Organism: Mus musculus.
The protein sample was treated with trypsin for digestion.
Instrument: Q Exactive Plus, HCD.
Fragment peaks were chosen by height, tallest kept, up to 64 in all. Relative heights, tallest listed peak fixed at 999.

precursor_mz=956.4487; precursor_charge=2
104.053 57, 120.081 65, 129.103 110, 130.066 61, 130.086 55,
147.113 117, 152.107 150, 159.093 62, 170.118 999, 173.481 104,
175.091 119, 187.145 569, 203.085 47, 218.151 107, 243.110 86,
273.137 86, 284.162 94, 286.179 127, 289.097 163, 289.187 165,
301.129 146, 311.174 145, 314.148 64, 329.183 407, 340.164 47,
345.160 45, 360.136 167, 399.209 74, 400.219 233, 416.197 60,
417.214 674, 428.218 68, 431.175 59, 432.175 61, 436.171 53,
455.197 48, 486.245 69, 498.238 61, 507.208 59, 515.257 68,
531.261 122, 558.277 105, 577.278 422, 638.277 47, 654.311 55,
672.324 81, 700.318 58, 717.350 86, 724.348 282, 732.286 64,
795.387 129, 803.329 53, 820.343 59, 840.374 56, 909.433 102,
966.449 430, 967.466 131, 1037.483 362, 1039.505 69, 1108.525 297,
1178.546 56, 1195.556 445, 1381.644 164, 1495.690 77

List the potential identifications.
MAK[+86.0368]NWSAAGNAFC[+57.0215]QAAK [90%]

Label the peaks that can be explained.
417.21 [b(3)]; 1195.56 [y(12)]; 966.45 [y(9)]; 577.28 [y(5)]; 329.18 [internal K[+86.0368]N]; 1037.48 [y(10)]; 1108.53 [y(11)]; 724.35 [y(6)]; 400.22 [y(4)-NH3]; 360.14 [internal C[+57.0215]QA]; 289.19 [y(3)]; 1381.64 [y(13)]; 289.10 [internal C[+57.0215]Q]; 301.13 [internal NW]; 795.39 [y(7)]; 286.18 [internal AK[+86.0368]]; 531.26 [b(4)]; 175.09 [a(2)]; 147.11 [y(1)]; 129.10 [y(1)-H2O]; 218.15 [y(2)]; 909.43 [y(8)]; 273.14 [internal NW-CO]; 243.11 [internal AGN]; 1495.69 [y(14)]; 399.21 [b(3)-H2O]; 120.08 [immonium F]; 314.15 [internal AAGN]; 159.09 [immonium W]; 416.20 [internal WSAA]; 507.21 [internal AFC[+57.0215]Q]; 431.18 [internal C[+57.0215]QAA]; 700.32 [b(5)-NH3]; 104.05 [immonium M]; 130.09 [y(1)-NH3]; 203.09 [b(2)]; 345.16 [internal WSA]

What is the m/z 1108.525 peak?
Ion y(11) is the peak at m/z 1108.525: the last 11 residues (AAGNAFCQAAK), charge 1+.

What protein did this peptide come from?
Beta-soluble NSF attachment protein (Napb, P28663), residues 54 to 70.